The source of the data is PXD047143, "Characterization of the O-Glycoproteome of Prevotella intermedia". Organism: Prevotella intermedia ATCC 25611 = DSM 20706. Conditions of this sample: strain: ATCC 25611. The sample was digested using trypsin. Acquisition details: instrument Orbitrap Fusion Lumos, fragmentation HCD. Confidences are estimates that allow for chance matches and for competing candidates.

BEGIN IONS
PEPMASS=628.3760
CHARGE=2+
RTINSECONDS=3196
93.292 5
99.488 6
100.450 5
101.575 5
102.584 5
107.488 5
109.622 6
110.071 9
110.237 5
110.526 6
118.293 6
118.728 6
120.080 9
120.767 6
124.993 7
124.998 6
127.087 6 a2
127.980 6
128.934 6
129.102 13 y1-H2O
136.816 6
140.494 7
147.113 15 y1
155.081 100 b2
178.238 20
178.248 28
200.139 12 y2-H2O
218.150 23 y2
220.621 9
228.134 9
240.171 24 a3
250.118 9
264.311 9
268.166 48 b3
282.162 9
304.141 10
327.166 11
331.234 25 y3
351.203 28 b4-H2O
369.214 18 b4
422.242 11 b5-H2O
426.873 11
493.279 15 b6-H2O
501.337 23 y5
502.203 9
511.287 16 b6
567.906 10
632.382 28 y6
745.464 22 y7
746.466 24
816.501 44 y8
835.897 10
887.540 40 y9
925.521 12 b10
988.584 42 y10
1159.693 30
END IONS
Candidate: PGLTAAIMGILAK, probability 0.99
Precursor error: +0.4 ppm
Matched intensity: 63%
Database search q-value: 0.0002
Measured neutral mass: 1254.737 Da
Order not fixed by the main ion series: P1-G2, G9-I10